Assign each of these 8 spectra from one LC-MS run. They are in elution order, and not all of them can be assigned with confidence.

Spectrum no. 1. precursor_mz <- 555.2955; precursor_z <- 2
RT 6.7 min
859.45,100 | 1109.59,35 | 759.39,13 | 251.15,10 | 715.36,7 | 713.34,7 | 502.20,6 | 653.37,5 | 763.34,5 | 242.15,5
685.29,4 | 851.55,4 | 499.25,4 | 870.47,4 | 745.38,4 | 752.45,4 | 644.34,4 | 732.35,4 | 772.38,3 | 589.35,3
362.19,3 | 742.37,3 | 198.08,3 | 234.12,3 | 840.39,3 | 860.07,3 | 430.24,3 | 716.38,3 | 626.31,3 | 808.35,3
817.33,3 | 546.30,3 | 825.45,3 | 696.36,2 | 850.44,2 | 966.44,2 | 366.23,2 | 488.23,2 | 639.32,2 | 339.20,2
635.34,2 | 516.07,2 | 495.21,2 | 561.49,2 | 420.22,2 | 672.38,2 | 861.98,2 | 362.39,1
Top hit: no peptide assigned
Observed mass: 1108.576 Da

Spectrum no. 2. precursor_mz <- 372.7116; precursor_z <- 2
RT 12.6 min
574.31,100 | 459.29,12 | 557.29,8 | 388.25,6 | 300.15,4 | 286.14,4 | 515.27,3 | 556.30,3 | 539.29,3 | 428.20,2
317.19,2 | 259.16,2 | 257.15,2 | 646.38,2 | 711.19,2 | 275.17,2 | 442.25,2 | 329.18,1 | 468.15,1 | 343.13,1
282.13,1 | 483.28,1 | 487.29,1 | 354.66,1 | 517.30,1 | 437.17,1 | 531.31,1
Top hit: GLDALQK, probability 0.80; else something unlisted, probability 0.20
Observed mass: 743.409 Da
What each peak is: y_2 = 275.17; y_3 = 388.25; y_4 = 459.29; y_5 = 574.31; b_3 = 286.14; y_4-NH3 = 442.25; y_5-H2O = 556.30; y_5-NH3 = 557.29; int. LDA = 300.15

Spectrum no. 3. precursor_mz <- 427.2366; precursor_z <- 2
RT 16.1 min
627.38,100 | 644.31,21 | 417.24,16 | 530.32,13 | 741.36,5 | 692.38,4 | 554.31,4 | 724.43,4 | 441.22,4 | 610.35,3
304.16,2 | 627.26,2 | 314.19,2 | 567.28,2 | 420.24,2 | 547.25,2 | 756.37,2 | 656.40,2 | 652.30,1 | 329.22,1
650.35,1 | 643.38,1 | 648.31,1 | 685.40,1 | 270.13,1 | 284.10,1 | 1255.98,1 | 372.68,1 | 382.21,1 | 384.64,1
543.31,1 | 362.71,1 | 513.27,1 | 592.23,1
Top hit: EPPILER, probability 0.90
Modifications: none; Backbone bonds with an ion: 5 of 6; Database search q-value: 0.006; Observed mass: 852.459 Da
What each peak is: y_2 = 304.16; y_3 = 417.24; y_4 = 530.32; y_5 = 627.38; y_5++ = 314.19; y_6 = 724.43; y_6++ = 362.71; y_5-NH3 = 610.35

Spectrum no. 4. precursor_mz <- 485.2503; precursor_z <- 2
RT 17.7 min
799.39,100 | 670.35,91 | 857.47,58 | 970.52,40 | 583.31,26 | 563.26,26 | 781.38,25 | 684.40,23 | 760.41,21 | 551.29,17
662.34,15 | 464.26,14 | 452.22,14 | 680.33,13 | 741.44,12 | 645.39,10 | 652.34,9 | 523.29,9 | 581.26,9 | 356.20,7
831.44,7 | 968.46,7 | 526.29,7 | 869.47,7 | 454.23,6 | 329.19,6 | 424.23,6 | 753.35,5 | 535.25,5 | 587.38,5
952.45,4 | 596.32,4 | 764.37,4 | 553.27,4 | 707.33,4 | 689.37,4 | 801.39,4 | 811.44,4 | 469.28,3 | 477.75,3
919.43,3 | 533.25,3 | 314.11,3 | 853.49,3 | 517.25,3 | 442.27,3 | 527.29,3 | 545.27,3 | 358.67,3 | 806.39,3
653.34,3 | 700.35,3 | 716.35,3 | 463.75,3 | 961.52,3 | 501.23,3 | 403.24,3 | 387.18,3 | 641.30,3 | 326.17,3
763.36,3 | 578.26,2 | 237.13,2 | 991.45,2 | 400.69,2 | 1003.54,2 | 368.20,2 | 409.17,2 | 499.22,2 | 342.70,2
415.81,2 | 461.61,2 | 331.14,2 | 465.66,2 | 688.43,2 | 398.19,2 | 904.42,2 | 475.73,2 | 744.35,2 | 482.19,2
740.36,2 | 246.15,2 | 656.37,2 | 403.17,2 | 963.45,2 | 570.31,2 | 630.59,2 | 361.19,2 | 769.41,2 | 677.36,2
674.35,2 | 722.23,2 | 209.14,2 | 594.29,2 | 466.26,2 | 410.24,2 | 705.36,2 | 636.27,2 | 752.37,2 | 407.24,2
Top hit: no reliable match
Observed mass: 968.486 Da

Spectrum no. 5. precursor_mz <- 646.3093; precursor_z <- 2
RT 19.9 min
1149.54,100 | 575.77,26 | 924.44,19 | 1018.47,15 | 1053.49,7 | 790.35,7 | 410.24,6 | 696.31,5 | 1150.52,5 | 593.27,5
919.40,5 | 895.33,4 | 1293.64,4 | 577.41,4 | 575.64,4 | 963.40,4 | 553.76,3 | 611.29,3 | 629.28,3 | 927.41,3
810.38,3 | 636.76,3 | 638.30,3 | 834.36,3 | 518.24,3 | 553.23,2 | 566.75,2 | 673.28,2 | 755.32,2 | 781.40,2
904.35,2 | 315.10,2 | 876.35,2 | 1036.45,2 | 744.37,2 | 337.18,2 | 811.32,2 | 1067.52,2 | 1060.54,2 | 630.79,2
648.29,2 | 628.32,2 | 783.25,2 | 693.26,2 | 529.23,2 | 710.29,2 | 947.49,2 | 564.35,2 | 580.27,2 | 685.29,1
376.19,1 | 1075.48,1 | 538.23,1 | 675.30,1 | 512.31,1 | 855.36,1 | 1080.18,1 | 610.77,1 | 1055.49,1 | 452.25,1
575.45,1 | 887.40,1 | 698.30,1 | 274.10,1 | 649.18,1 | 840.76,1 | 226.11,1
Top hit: AAPQIDEDGFTK, probability 0.25; else something unlisted, probability 0.75
Observed mass: 1290.604 Da
What each peak is: y_4 = 452.25; y_6 = 696.31; y_8 = 924.44; y_10 = 1149.54; y_9-NH3++ = 518.24; y_10-NH3++ = 566.75; int. PQIDED = 698.30

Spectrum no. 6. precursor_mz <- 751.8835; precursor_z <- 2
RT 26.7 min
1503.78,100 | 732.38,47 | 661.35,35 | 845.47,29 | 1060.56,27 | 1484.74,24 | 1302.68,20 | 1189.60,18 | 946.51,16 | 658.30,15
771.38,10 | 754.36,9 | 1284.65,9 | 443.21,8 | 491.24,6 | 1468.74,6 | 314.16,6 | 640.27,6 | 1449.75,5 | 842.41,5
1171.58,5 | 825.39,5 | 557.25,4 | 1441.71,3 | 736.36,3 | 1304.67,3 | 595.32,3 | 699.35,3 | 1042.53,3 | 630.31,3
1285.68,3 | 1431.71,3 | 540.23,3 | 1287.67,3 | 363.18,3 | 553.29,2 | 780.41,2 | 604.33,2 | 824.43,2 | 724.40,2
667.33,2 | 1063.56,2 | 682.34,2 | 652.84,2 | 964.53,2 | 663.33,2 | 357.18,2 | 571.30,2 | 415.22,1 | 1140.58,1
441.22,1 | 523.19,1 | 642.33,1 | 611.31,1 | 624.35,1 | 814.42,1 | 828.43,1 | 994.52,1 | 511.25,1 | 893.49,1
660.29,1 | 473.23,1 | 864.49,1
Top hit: no reliable match
Observed mass: 1501.752 Da

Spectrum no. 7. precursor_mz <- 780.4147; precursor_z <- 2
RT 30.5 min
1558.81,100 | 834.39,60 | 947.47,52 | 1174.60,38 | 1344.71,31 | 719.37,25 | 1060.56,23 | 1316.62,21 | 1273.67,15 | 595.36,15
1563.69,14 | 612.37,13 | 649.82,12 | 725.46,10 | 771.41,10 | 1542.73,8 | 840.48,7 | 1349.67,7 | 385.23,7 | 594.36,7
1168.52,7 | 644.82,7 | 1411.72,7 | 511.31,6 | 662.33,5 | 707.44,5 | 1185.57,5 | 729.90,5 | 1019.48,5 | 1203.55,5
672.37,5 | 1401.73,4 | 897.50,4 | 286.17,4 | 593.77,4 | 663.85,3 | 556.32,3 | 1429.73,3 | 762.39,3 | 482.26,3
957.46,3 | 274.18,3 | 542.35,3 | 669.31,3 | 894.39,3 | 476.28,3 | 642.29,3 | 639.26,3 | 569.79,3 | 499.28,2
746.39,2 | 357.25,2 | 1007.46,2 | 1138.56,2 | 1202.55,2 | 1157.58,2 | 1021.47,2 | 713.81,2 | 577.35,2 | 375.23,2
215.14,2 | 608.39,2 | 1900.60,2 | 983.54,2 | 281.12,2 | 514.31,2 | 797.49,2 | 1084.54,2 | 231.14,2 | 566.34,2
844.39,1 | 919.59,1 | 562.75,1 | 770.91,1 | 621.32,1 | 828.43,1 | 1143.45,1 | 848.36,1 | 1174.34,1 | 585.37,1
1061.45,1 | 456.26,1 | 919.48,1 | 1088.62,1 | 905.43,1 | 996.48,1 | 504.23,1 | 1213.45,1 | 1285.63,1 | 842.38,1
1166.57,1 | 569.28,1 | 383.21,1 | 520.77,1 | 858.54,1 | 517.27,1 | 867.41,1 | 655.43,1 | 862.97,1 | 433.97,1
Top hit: no peptide assigned
Observed mass: 1558.815 Da

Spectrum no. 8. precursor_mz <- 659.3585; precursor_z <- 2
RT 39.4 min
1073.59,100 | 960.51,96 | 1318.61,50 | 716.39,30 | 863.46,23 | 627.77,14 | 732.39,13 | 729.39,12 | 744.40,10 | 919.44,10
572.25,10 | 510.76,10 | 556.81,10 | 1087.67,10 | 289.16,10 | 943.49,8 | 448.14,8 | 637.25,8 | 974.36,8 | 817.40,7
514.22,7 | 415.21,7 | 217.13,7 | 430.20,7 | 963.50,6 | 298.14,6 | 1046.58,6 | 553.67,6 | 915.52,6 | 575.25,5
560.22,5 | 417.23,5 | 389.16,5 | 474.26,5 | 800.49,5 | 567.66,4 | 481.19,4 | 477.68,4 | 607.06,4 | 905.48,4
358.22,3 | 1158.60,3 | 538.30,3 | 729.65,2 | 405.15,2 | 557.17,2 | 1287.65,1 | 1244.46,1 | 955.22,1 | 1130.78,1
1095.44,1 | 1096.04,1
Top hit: MILPFLELEGR, probability 0.75; else something unlisted, probability 0.25
Observed mass: 1316.702 Da
What each peak is: y_4 = 474.26; y_6 = 716.39; y_7 = 863.46; y_8 = 960.51; y_9 = 1073.59; b_3 = 358.22; y_8-NH3 = 943.49; a_2 = 217.13

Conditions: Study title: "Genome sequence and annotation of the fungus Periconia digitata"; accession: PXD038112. The analysed material came from Periconia digitata. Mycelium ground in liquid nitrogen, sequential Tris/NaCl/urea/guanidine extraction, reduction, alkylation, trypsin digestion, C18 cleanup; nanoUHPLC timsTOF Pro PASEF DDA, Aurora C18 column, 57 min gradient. Sample details: strain: Y3 (CNCM I-4278); material: mycelium. The peptides come from proteins digested with trypsin. Instrument for these spectra: timsTOF Pro.